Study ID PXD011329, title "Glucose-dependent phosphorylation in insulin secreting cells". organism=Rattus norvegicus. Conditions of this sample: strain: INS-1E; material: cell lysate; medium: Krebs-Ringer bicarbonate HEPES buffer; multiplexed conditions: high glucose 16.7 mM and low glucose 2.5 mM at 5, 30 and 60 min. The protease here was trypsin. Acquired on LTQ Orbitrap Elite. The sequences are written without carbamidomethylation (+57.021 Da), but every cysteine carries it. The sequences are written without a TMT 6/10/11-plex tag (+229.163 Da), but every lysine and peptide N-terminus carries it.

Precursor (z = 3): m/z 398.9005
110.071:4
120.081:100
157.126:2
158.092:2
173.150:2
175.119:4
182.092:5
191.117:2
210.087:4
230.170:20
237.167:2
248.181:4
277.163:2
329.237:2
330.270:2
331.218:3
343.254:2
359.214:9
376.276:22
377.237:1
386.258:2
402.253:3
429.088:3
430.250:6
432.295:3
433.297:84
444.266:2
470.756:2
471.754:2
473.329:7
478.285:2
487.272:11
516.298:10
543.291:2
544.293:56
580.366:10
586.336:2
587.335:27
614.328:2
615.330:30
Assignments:
376.276  y1
433.297  y2
580.366  y3
359.214  b1
430.250  b2
487.272  b3
544.293  b4
615.330  b5
331.218  a1
402.253  a2
516.298  a4
587.335  a5
120.081  immonium F
230.170  intact tag
Sequence: EAGGAFGK (very strong)
Modifications: only the fixed ones; Calculated mass: 1193.6810 Da; Mass error: -1.1 ppm; Intensity explained: 85%; Bond coverage: 7 of 7; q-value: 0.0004; Observed mass: 1193.680 Da; Order not shown by the fragments: none